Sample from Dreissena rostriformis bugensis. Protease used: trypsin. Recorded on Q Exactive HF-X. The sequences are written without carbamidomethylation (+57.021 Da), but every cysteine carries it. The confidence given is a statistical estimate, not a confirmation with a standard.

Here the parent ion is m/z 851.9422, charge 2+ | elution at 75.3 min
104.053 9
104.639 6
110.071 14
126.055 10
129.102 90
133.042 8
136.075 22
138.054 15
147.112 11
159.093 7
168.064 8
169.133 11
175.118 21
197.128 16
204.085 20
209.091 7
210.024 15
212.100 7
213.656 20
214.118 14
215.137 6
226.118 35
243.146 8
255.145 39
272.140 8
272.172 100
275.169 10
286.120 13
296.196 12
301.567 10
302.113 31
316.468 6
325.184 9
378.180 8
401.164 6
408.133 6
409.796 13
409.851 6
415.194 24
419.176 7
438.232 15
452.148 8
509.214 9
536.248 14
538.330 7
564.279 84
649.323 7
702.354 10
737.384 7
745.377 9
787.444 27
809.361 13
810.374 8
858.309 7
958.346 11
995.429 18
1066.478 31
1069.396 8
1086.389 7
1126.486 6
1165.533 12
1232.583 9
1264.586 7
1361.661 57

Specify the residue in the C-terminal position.
Residue: lysine (K).

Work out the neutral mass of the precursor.
1701.870 Da, from (m/z − 1.00728) × 2.

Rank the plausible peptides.
- VNKPVVAWCIGTCAK [confident]

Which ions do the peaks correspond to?
y1-H2O+ at 129.102, imm(C(cam)) at 133.042, y1+ at 147.112, imm(W) at 159.093, b2+ at 214.118, b3-NH3+ at 325.184, y3+ at 378.180, y5+ at 536.248, b5+ at 538.330, y6+ at 649.323, y13++ at 745.377, y7+ at 809.361, y8+ at 995.429, y9+ at 1066.478, y10+ at 1165.533, y12+ at 1361.661

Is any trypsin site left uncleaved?
There are none.